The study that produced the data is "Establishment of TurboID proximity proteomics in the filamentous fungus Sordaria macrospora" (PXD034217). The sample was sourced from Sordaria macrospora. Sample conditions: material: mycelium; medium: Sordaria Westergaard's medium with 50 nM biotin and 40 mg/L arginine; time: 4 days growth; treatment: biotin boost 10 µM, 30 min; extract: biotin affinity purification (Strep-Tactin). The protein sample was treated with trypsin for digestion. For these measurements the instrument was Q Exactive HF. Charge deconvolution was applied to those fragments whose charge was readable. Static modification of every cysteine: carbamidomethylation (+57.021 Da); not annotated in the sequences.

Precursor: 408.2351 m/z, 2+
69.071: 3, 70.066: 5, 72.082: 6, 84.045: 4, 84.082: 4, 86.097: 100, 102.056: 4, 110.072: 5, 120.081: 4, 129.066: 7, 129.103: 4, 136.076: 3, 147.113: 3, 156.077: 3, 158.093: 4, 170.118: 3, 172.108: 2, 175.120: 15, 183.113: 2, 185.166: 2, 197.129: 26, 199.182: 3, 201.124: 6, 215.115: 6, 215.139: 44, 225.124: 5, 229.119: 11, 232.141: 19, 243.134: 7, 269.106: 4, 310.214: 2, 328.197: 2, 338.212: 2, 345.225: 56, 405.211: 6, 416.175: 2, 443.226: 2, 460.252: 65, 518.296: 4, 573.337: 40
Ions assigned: 175.12 = y1 +R, 232.14 = y2 +G, 345.23 = y3 +L, 460.25 = y4 +D, 573.34 = y5 +I, 243.13 = b2 +EI, 158.09 = y1-NH3, 215.12 = y2-NH3, 328.20 = y3-NH3, 443.23 = y4-NH3, 225.12 = b2-H2O, 338.21 = b3-H2O, 102.06 = a1, 215.14 = a2, 201.12 = int(ID-CO), 229.12 = int(ID), 84.05 = imm E-H2O, 86.10 = imm L/I
Ranked matches:
- EIIDLGR, strong
- EILDLGR, very weak
Modifications: none
Molecular formula: C35H62N10O12
Mass error: +1.0 ppm
Intensity explained: 80%
Bonds covered: 5 of 6
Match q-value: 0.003